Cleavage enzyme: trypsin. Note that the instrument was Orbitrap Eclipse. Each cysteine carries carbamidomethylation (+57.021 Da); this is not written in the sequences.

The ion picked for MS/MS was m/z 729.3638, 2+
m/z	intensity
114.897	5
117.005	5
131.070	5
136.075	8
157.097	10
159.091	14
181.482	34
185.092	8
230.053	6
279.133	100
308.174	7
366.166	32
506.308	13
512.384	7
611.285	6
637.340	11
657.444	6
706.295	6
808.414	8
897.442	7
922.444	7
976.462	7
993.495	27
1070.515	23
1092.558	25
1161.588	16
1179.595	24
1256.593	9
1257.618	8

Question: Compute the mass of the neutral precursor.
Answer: By the relation M = (m/z − 1.00728) × 2, M is 1456.713 Da.

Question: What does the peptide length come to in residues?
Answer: Length: 14 residues.

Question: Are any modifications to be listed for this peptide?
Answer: Nope.

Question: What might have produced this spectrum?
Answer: LGHVVMGNNAVSPY
Probability correct: 99%
Alternative assignments: -

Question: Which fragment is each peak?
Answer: 279.13 (y2), 366.17 (y3), 993.50 (b10), 1092.56 (b11), 1179.60 (b12), 1161.59 (b12-18), 506.31 (b5), 637.34 (b6), 157.10 (int(SP-28)), 808.41 (b8), 136.08 (Imm-Y), 185.09 (int(SP)), 308.17 (b3), 976.46 (b10-17), 922.44 (b9)

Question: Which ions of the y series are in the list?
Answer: y2 and y3.